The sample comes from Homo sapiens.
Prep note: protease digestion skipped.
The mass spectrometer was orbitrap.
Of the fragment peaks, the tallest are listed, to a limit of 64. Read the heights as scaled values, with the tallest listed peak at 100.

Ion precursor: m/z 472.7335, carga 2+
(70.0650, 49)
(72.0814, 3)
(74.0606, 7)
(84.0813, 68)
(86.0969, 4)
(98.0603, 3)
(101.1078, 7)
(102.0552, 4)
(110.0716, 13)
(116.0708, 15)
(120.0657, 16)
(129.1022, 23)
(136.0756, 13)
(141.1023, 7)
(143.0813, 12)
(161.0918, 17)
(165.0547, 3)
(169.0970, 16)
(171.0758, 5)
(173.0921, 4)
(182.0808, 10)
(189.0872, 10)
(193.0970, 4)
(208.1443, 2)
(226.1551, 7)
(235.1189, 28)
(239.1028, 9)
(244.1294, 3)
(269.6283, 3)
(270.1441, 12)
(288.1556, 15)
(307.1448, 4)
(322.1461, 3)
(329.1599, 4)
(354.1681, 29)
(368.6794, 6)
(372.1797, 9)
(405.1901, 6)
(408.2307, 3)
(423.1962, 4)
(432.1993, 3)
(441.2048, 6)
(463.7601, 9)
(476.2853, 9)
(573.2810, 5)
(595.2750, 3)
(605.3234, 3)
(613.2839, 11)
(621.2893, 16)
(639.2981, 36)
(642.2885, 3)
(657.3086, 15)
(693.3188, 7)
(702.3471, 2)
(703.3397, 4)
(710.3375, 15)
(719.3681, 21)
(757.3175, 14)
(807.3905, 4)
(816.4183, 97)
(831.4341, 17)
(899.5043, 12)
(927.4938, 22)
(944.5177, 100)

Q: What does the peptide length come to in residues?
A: Peptide length = 9 residues.

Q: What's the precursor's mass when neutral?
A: Using (m/z − 1.00728) × 2, the mass is 943.452 Da.

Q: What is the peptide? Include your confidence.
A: HPHPSTPAT
Confidence in the match: 0.99

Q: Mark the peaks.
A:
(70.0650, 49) P immonium
(72.0814, 3) ?
(74.0606, 7) T immonium
(84.0813, 68) ?
(86.0969, 4) ?
(98.0603, 3) ?
(101.1078, 7) ?
(102.0552, 4) y1-H2O+
(110.0716, 13) H immonium
(116.0708, 15) ?
(120.0657, 16) y1+
(129.1022, 23) ?
(136.0756, 13) ?
(141.1023, 7) ?
(143.0813, 12) ?
(161.0918, 17) ?
(165.0547, 3) ?
(169.0970, 16) ?
(171.0758, 5) ?
(173.0921, 4) y2-H2O+
(182.0808, 10) ?
(189.0872, 10) ?
(193.0970, 4) ?
(208.1443, 2) ?
(226.1551, 7) ?
(235.1189, 28) b2+
(239.1028, 9) ?
(244.1294, 3) ?
(269.6283, 3) b5-H2O++
(270.1441, 12) y3-H2O+
(288.1556, 15) y3+
(307.1448, 4) ?
(322.1461, 3) ?
(329.1599, 4) b6++
(354.1681, 29) b3-H2O+
(368.6794, 6) b7-H2O++
(372.1797, 9) b3+
(405.1901, 6) ?
(408.2307, 3) ?
(423.1962, 4) internal HPST
(432.1993, 3) ?
(441.2048, 6) ?
(463.7601, 9) ?
(476.2853, 9) ?
(573.2810, 5) y6+
(595.2750, 3) ?
(605.3234, 3) ?
(613.2839, 11) ?
(621.2893, 16) ?
(639.2981, 36) b6-H2O+
(642.2885, 3) ?
(657.3086, 15) b6+
(693.3188, 7) ?
(702.3471, 2) ?
(703.3397, 4) ?
(710.3375, 15) y7+
(719.3681, 21) ?
(757.3175, 14) ?
(807.3905, 4) y8+
(816.4183, 97) ?
(831.4341, 17) ?
(899.5043, 12) ?
(927.4938, 22) ?
(944.5177, 100) ?

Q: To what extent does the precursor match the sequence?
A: By calculation the m/z is 472.7329, which means an error of +1.3 ppm.

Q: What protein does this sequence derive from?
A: Citron Rho-interacting kinase (CIT, O14578), residues 1301 to 1309.

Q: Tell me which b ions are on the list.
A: b2, b3 and b6.